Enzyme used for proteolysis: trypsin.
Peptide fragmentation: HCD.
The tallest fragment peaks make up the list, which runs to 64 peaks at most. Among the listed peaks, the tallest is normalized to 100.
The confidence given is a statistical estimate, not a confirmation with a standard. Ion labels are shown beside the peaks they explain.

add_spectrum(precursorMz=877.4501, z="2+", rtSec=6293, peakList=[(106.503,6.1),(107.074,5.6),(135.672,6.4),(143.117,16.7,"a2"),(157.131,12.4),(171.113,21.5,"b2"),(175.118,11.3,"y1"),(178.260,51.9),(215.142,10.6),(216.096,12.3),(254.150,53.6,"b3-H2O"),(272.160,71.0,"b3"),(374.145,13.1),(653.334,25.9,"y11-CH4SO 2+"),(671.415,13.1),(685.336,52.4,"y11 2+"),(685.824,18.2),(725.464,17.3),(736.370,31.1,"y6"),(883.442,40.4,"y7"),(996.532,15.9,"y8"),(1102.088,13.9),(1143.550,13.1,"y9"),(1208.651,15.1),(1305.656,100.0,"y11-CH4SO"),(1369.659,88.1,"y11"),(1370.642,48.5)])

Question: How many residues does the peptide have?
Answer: Its length is 15 residues.

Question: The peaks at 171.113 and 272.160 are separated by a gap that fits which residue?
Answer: The separation is 101.047, consistent with threonine (T) at residue mass 101.048.

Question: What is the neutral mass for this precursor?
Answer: In daltons, 1752.886, from (m/z − 1.00728) × 2.

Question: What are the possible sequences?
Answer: GLTLPEM[Oxidation]IFGNNYIR (very high)